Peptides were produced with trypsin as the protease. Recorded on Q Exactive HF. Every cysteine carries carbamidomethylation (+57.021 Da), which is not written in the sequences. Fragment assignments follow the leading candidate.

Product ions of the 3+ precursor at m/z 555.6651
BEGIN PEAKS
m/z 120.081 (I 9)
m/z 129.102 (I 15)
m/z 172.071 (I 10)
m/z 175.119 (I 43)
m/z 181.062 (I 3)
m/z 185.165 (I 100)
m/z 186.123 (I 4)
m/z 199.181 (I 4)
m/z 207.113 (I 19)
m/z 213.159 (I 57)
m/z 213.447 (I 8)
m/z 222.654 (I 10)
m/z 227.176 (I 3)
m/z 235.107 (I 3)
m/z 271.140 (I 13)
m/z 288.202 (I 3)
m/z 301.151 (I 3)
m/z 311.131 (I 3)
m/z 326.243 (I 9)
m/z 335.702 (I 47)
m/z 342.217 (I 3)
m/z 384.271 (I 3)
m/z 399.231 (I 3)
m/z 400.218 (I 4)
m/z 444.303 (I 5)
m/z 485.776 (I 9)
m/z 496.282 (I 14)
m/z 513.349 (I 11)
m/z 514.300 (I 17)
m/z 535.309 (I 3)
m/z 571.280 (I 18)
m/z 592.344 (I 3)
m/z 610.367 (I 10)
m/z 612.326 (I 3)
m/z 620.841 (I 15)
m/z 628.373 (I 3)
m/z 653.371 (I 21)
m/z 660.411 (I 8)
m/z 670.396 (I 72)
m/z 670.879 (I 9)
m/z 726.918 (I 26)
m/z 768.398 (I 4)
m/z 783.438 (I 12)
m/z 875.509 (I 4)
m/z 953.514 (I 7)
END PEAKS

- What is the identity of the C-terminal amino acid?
  It is arginine (R).

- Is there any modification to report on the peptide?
  No, none.

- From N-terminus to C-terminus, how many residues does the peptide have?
  15 residues in total.

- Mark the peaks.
  y1 +R 175.119 | y3 +IR 444.303 | y3++ 222.654 | y5 +PE 670.396 | y5++ 335.702 | y8++ +GKD 485.776 | y9++ +V 535.309 | y11++ +GN 620.841 | y13++ +LV 726.918 | b2 +VI 213.159 | b3 +L 326.243 | y5-NH3 653.371 | y6-NH3 768.398 | y8-NH3 953.514 | y11-NH3++ 612.326 | a2 185.165 | internal GN 172.071 | internal GK 186.123 | internal IL-CO 199.181 | internal IL 227.176 | internal VGN 271.140 | internal GKD 301.151 | internal EIR 399.231 | internal VGKD 400.218

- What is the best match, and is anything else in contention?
  VILVGNVGKDPEIRR, probability 99%

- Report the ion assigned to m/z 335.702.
  It is y5++ at m/z 335.702: the last 5 residues (PEIRR), charge 2+.

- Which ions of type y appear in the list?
  y1, y3, y5, y8, y9, y11 and y13.

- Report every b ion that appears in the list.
  b2 and b3.

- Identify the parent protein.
  Single-stranded DNA-binding protein (SAMN04488557_1131, A0A1I7N2Q4, Hyphomicrobium facile), residues 8 to 22; number of other genes with the same peptide: 1.